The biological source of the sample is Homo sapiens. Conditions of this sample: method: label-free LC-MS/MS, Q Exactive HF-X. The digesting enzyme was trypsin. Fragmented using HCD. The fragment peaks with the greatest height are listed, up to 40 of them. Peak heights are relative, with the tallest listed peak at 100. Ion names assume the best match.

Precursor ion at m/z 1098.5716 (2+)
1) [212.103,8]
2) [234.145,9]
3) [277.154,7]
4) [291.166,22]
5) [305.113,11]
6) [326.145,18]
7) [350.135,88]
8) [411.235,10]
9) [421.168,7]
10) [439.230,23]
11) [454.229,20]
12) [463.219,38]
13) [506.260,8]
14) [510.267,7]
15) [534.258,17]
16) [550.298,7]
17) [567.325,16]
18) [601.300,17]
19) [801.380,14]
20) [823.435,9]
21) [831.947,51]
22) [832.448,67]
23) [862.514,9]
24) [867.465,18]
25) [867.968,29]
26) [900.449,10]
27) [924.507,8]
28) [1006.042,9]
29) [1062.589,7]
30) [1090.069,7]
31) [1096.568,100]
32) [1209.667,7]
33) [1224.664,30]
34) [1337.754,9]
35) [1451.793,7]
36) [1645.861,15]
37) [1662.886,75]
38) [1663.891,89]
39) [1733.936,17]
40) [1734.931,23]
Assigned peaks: int. PN 212.103, y(2) 234.145, int. YL 277.154, y(3) 291.166, int. PNN 326.145, b(3) 350.135, int. PNNL 439.230, y(4) 454.229, b(4) 463.219, a(5) 506.260, b(5) 534.258, int. PNNLK 567.325, y(5) 601.300, y(7) 801.380, y(15)-NH3++ 823.435, y(15)++ 831.947, y(15)++ 13C 832.448, y(16)++ 867.465, y(16)++ 13C 867.968, y(8) 900.449, prec-NH3++ 1090.069, y(10) 1096.568, y(11) 1224.664, y(12) 1337.754, y(13) 1451.793, y(15)-NH3 1645.861, y(15) 1662.886, y(15) 13C 1663.891, y(16) 1733.936, y(16) 13C 1734.931
Assignment: DAYLAPNNLKPVVAEFYGSK
Estimated confidence: 99%
Close rivals: none close
PTMs: none; Monoisotopic mass: 2195.1263 Da; Precursor mass error: +1.1 ppm; Cleavages seen: 13 of 19; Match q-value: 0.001; From protein: Serotransferrin (TF, P02787); Organism: Homo sapiens; Observed mass: 2195.129 Da; Peptide ends: one end was not made by the enzyme; Order taken from the database: D1-Y3, P6-N7, P11-V12, A14-E15, S19-K20